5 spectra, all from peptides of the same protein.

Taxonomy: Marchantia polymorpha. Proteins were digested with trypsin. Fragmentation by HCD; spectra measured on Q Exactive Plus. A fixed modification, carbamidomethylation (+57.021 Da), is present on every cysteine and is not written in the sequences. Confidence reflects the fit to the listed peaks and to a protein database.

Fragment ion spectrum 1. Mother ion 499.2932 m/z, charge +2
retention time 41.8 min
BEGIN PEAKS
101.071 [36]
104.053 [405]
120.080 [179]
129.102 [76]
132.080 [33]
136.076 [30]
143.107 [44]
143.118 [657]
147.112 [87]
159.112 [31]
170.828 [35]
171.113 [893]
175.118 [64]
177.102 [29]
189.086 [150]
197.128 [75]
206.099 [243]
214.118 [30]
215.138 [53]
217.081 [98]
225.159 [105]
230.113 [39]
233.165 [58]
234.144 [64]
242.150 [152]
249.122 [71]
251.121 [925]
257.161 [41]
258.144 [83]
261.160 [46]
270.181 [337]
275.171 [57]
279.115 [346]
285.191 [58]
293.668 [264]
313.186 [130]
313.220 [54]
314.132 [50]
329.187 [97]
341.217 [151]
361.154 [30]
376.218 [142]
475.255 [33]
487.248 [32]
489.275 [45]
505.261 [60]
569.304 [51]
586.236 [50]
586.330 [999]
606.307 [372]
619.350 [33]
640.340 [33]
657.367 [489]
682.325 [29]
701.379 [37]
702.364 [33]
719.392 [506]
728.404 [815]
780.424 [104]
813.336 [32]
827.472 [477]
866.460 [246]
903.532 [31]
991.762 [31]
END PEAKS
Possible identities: {"AVVAAPSNLR": "99%"}
Interpreted peaks: a2 143.118, b2 171.113, y1 175.118, internal VAA 242.150, b3 270.181, y5^2 293.668, a4 313.220, y6^2 329.187, b4 341.217, y4 489.275, y5-17 569.304, y5 586.330, y6-17 640.340, y6 657.367, y7 728.404, y8 827.472

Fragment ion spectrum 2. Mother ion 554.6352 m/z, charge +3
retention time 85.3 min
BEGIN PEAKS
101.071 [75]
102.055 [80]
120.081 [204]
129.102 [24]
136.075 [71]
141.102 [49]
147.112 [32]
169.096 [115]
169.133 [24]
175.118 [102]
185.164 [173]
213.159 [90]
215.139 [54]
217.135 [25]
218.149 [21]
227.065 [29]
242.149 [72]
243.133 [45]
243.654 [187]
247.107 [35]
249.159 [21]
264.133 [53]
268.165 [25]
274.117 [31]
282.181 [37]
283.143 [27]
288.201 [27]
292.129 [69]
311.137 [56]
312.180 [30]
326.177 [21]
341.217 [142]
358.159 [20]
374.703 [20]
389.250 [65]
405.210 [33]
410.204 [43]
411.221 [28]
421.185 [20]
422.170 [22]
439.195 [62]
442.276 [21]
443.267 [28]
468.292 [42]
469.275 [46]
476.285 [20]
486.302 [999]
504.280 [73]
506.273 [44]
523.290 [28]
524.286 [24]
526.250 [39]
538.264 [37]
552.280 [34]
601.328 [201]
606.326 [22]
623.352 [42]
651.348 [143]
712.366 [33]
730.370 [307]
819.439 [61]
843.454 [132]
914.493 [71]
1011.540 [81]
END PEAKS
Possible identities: {"VLQYFPAIEDPTIR": "99%"}
Interpreted peaks: Imm-Q 101.071, Imm-E 102.055, Imm-F 120.081, Imm-Y 136.075, internal PA-28 141.102, internal PA 169.096, y1 175.118, a2 185.164, b2 213.159, internal TI 215.139, internal LQ 242.149, internal IE 243.133, y4^2 243.654, internal QY-28 264.133, internal PAI 282.181, internal YF-28 283.143, y2 288.201, internal QY 292.129, internal YF 311.137, b3 341.217, internal IED 358.159, y3 389.250, internal LQY 405.210, internal PAIE 411.221, internal QYF 439.195, y4-18 468.292, y4-17 469.275, a4 476.285, y4 486.302, b4 504.280, y9^2 506.273, internal PAIED 526.250, internal LQYF 552.280, y5 601.328, a5 623.352, b5 651.348, y6-18 712.366, y6 730.370, b7 819.439, y7 843.454, y8 914.493, y9 1011.540

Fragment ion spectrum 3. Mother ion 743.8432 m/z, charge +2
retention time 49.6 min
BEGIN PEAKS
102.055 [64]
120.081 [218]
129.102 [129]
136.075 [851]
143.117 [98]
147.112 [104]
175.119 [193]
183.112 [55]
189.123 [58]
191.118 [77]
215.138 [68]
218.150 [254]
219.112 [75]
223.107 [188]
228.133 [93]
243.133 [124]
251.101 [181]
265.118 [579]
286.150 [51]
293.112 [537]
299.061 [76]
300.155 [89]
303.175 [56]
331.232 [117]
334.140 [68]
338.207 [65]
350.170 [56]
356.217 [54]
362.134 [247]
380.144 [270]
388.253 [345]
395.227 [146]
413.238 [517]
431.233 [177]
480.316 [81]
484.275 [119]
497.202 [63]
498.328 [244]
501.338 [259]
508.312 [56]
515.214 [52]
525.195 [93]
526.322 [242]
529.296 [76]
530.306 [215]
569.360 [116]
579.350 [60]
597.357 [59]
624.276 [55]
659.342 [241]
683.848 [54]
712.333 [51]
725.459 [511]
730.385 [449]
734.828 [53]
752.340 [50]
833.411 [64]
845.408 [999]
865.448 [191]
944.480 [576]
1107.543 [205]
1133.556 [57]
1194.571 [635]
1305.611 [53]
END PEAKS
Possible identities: {"YESYVDAEVQQR": "99%"}
Interpreted peaks: Imm-E 102.055, Imm-Y 136.075, y1 175.119, internal SY-28 223.107, internal VQ 228.133, internal SY 251.101, a2 265.118, y2-17 286.150, b2 293.112, internal AEV 300.155, y2 303.175, internal SYV 350.170, b3-18 362.134, b3 380.144, y3 431.233, b4-18 525.195, y4 530.306, b5-18 624.276, y5 659.342, y6 730.385, precursor-18^2 734.828, y7 845.408, y8 944.480, y9 1107.543, y10 1194.571, y11-18 1305.611

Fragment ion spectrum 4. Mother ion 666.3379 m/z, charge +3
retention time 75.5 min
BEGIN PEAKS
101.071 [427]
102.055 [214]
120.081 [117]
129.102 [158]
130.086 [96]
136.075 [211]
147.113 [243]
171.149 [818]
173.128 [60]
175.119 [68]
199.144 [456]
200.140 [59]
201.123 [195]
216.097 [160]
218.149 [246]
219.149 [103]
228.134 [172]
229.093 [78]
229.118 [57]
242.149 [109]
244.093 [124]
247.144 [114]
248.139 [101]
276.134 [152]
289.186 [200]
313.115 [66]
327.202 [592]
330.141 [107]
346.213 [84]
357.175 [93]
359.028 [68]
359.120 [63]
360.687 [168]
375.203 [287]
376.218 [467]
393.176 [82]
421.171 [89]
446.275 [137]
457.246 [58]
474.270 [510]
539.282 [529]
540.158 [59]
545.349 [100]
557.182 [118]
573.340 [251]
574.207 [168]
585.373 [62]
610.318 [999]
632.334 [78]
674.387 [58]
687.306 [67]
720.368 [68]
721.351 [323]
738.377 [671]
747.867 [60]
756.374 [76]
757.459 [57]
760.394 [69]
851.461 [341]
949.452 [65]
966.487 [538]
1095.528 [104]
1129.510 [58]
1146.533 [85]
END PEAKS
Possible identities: {"VVQFVTNNEDLQAYSAAK": "99%"}
Interpreted peaks: Imm-Q 101.071, Imm-E 102.055, Imm-F 120.081, y1-18 129.102, y1-17 130.086, Imm-Y 136.075, y1 147.113, a2 171.149, b2 199.144, y2-18 200.140, y2-17 201.123, internal TN 216.097, y2 218.149, internal FV-28 219.149, internal VQ 228.134, internal NN 229.093, internal DL 229.118, internal LQ 242.149, internal NE 244.093, internal FV 247.144, internal QF-28 248.139, internal QF 276.134, y3 289.186, b3 327.202, internal TNN 330.141, internal DLQ 357.175, internal NED 359.120, y7-18^2 360.687, internal VQF 375.203, y4 376.218, internal AYSA 393.176, a4 446.275, b4-17 457.246, b4 474.270, y5 539.282, b5 573.340, y6 610.318, b6 674.387, y7-18 720.368, y7-17 721.351, y7 738.377, y8 851.461, y9 966.487, y10 1095.528, b10-17 1129.510, b10 1146.533

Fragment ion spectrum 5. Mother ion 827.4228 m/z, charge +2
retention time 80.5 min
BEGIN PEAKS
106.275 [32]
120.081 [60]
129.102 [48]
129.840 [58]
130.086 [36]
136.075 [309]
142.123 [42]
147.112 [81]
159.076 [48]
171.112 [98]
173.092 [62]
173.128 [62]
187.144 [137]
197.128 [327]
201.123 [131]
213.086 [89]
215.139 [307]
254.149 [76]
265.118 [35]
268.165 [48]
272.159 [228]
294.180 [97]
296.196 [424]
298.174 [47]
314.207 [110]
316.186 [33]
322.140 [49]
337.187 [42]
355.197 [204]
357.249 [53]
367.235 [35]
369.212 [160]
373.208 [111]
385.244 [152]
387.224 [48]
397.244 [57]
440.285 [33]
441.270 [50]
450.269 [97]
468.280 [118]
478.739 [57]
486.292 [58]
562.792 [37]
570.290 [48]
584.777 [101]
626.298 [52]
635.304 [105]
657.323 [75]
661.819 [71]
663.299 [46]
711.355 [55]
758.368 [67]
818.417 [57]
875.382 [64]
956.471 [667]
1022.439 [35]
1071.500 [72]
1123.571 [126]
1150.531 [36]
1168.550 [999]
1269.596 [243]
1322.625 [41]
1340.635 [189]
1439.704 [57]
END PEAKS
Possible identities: {"ITVATPDPTTSFEFK": "99%"}
Interpreted peaks: Imm-F 120.081, y1-18 129.102, y1-17 130.086, y1 147.112, internal VA 171.112, internal AT 173.092, internal TV-28 173.128, a2 187.144, b2-18 197.128, internal TV 201.123, internal PD 213.086, b2 215.139, internal TVA-18 254.149, internal TVA 272.159, y2 294.180, b3-18 296.196, b3 314.207, a4 357.249, b4-18 367.235, internal VATP 369.212, internal TVAT 373.208, b4 385.244, b5-18 468.280, y8^2 478.739, b5 486.292, y4 570.290, y10^2 584.777, y11-18^2 626.298, y11^2 635.304, y5 657.323, y12-18^2 661.819, internal PTTSFE 663.299, y13-18^2 711.355, y6 758.368, precursor-18^2 818.417, y8 956.471, y9 1071.500, y10-18 1150.531, y10 1168.550, y11 1269.596, y12-18 1322.625, y12 1340.635, y13 1439.704

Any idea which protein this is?
Clathrin adaptor alpha/beta/gamma-adaptin appendage Ig-like subdomain domain-containing protein (AXG93_4102s1020, A0A176VW45).

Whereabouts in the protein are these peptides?
VLQYFPAIEDPTIR (320-333), VVQFVTNNEDLQAYSAAK (537-554), YESYVDAEVQQR (642-653), AVVAAPSNLR (910-919), ITVATPDPTTSFEFK (1044-1058).

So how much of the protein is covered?
That is 69 of 1099 residues, so 6%.